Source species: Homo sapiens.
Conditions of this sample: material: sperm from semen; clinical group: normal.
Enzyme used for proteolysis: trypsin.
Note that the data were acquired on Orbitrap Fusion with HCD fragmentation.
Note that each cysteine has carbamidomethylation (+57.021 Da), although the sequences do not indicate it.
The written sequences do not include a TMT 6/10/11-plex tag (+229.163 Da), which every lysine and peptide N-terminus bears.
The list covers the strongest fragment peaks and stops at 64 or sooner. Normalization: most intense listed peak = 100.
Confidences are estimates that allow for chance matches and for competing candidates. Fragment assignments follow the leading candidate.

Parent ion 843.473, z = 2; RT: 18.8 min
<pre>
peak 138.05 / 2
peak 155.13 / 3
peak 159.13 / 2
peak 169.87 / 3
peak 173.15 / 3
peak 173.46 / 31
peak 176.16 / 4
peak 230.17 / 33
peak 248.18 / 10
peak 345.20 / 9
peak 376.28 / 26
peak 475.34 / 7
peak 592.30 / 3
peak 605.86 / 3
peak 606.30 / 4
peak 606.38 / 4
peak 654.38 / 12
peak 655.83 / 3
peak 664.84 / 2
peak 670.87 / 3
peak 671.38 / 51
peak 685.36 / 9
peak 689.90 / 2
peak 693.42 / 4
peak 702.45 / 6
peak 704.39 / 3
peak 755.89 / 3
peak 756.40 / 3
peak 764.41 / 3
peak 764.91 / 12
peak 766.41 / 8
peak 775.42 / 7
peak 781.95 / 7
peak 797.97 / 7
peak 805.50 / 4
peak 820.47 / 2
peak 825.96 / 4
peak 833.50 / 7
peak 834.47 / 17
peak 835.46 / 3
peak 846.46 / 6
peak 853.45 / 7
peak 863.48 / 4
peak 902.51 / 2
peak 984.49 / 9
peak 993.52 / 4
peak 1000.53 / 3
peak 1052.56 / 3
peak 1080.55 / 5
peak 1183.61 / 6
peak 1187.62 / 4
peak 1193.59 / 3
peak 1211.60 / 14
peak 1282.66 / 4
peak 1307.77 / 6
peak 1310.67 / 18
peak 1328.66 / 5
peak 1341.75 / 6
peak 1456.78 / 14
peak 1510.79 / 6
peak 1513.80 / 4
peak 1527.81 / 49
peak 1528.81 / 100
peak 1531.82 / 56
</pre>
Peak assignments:
y1 +K: 376.28
y2 +V: 475.34
y3 +M: 606.38
y4 +S: 693.42
y5 +C: 853.45
y6 +M: 984.49
y7 +K: 1341.75
y7++: 671.38
b1 +D: 345.20
b2 +K: 702.45
b3 +M: 833.50
b4 +C: 993.52
b5 +S: 1080.55
b6 +M: 1211.60
b6++: 606.30
b7 +V: 1310.67
b7++: 655.83
b6-H2O: 1193.59
a3: 805.50
a5: 1052.56
a6: 1183.61
a7: 1282.66
parent-H2O++: 834.47
cleaved tag: 230.17
Best match: DKMCSMVK - firm
Theoretical neutral mass: 1684.9283 Da
Intensity explained: 38%
Backbone bonds with an ion: 7 of 7
From protein: Small ribosomal subunit protein eS1 (RPS3A, P61247)
Order not shown by the fragments: none